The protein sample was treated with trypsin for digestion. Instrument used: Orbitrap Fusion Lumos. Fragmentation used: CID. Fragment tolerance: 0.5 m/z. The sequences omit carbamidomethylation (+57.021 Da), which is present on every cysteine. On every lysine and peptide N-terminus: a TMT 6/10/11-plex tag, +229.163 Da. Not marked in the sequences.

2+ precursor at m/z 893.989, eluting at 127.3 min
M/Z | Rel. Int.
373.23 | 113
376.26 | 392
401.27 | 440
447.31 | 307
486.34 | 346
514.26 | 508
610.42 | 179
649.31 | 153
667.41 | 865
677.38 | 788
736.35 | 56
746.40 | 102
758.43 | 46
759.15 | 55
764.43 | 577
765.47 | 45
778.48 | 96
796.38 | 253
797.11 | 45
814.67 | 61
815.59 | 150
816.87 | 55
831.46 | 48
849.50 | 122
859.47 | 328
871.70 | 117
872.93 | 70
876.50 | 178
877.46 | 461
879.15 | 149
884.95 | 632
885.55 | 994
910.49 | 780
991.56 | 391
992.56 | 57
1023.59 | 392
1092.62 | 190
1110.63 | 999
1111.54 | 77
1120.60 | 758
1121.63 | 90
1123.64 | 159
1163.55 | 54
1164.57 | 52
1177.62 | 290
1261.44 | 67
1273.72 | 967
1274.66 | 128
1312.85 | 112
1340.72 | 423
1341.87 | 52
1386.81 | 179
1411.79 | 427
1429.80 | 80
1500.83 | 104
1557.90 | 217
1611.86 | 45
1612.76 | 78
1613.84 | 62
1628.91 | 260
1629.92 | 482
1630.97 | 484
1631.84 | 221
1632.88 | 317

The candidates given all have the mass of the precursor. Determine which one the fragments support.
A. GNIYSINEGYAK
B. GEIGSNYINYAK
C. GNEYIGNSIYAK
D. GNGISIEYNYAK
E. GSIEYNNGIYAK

Candidate A. Matched b and y ions stand at 21 for A, 7 for B, 9 for C, 9 for D and 7 for E.

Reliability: secure, 99%
Peak labels: 1110.63 (y8), 1273.72 (y9), 667.41 (y4), 677.38 (b4), 910.49 (y6), 1120.60 (b8), 884.95 (prec-H2O 2+), 764.43 (b5), 514.26 (b3), 877.46 (b6), 401.27 (b2), 1411.79 (b11), 1340.72 (b10), 1023.59 (y7), 376.26 (y1), 991.56 (b7), 486.34 (a3), 859.47 (b6-H2O), 447.31 (y2), 1177.62 (b9), 796.38 (y5), 1092.62 (y8-H2O or a8), 1386.81 (y10), 610.42 (y3), 649.31 (a4 or y4-H2O), 1274.66 (y9 iso1), 849.50 (a6), 373.23 (a2), 1500.83 (y11), 746.40 (b5-H2O), 778.48 (y5-H2O), 1121.63 (b8 iso1), 1111.54 (y8 iso1), 992.56 (b7 iso1), 736.35 (a5), 1341.87 (b10 iso1), 765.47 (b5 iso1)